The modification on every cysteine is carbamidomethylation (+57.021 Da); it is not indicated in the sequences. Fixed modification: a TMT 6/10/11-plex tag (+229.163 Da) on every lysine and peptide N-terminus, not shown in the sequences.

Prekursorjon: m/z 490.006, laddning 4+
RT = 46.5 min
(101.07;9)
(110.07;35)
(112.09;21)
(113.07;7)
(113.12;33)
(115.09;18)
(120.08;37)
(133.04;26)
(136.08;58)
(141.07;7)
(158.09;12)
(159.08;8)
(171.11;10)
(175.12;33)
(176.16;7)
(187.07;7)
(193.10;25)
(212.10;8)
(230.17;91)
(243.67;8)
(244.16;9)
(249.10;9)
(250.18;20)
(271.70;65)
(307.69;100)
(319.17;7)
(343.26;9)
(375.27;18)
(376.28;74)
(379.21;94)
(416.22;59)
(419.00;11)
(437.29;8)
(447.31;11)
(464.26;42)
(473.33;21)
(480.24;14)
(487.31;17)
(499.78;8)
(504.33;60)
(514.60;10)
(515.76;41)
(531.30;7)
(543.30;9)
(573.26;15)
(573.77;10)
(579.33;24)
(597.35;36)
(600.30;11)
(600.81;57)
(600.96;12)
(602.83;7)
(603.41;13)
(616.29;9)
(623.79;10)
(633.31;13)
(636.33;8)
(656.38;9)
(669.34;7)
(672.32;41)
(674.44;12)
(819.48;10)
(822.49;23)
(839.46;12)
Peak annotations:
* 307.69 = b3++
* 379.21 = y7++
* 230.17 = cleaved tag
* 416.22 = y4
* 600.81 = b9++
* 464.26 = b6++
* 515.76 = y10++
* 672.32 = y13++
* 597.35 = b3-NH3
* 175.12 = y1
* 112.09 = immonium R-NH3
* 250.18 = b2++
* 480.24 = y9++
* 158.09 = y1-NH3
* 623.79 = y12++
* 514.60 = b12+++
* 543.30 = b8++
* 343.26 = b1
* 159.08 = int AS
* 636.33 = b10++
* 499.78 = b7++
* 319.17 = y3
* 669.34 = y6-NH3
* 187.07 = int DA
* 141.07 = int AS-H2O
Interpretation: LRDPTDASDANRPSGR
Confidence: very strong
Mods: only the fixed ones
Monoisotopic mass: 1955.9976 Da
Bonds covered: 12 of 15

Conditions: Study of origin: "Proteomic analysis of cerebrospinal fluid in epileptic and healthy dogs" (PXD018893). Organism of origin: Canis lupus familiaris. Experimental condition: material: cerebrospinal fluid. The protease here was trypsin. Which instrument? Q Exactive Plus.